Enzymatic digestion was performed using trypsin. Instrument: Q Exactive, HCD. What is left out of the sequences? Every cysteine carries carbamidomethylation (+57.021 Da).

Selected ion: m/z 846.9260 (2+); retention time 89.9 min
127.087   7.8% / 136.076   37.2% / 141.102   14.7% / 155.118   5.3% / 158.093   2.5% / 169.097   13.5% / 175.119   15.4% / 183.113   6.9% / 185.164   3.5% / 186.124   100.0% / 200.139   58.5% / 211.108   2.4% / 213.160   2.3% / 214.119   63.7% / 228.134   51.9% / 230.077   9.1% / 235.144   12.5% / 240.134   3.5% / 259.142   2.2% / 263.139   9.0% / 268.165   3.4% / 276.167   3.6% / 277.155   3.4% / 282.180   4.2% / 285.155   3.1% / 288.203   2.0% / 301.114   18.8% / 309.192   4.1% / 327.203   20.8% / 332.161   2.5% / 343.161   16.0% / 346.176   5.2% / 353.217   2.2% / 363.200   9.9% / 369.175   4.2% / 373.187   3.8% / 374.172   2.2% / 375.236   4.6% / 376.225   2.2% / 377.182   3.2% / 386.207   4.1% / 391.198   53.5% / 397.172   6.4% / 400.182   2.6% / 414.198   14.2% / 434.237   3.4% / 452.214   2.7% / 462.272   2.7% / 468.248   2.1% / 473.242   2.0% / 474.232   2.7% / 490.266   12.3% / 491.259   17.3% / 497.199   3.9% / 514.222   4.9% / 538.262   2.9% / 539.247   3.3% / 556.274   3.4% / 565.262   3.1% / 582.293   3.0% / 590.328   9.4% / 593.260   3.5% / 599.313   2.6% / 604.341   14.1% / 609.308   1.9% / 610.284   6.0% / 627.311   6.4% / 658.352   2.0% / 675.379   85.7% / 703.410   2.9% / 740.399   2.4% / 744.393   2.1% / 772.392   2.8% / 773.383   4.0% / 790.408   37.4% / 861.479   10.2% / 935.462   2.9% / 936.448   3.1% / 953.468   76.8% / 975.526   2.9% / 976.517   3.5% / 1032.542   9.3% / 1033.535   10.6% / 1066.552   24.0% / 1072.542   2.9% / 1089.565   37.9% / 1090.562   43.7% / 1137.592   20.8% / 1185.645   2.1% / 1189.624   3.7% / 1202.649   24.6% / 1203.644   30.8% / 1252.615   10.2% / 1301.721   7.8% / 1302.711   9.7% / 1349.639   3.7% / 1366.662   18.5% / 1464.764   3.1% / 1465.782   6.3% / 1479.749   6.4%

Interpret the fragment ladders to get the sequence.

The precursor at m/z 846.9260, charge 2+, has a neutral mass of 1691.837 Da.

For the y series, read from the C-terminus and start from water plus a proton (19.018):
y1 175.119: +156.101 = R
y2 276.167: +101.048 = T
y3 363.200: +87.033 = S
y4 434.237: +71.037 = A
y5 491.259: +57.022 = G
y6 604.341: +113.082 = L/I
y7 675.379: +71.038 = A
y8 790.408: +115.029 = possibly D
y9 953.468: +163.060 = Y
y10 1066.552: +113.084 = L/I
y11 1137.592: +71.040 = A
y12 1252.615: +115.023 = D
y13 1366.662: +114.047 = N
y14 1479.749: +113.087 = L/I
Subtract the last y ion from the whole peptide (MH+): 213.10 = a gap (could be N + V, in either order)

b ions, from the N-terminus, starting at a proton (1.007):
b2 214.119: +213.112 = a gap (could be G + R, or N + V, in either order)
b3 327.203: +113.084 = L/I
b5 556.274: +229.071 = a gap (could be D + N, in either order)
b6 627.311: +71.037 = A
b7 740.399: +113.088 = L/I

Putting the steps together: <213.112>LNDALY<115.029>ALGASTR. This is not a full sequence. Each L may be isoleucine.

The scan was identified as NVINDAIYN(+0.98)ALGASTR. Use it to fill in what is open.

213.112 Da is NV, whose residues add up to 213.111.
115.029 Da is N(+0.98), whose residues add up to 115.027.
Peptide mass: 1691.848 Da (calculated).

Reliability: 99%
Matched peaks:
175.119 → y1
276.167 → y2
363.200 → y3
434.237 → y4
491.259 → y5
604.341 → y6
675.379 → y7
790.408 → y8
953.468 → y9
1066.552 → y10
1137.592 → y11
1252.615 → y12
1366.662 → y13
1479.749 → y14
214.119 → b2
327.203 → b3
556.274 → b5
627.311 → b6
740.399 → b7
158.093 → y1-NH3
259.142 → y2-NH3
346.176 → y3-NH3
474.232 → y5-NH3
658.352 → y7-NH3
772.392 → y8-H2O
773.383 → y8-NH3
935.462 → y9-H2O
936.448 → y9-NH3
1349.639 → y13-NH3
309.192 → b3-H2O
538.262 → b5-H2O
539.247 → b5-NH3
610.284 → b6-NH3
186.124 → a2
599.313 → a6
185.164 → VI-CO internal
200.139 → IN-CO internal
213.160 → VI internal
228.134 → IN internal
230.077 → ND internal
277.155 → IY internal
301.114 → NDA internal
343.161 → IND internal
414.198 → INDA internal
136.076 → imm Y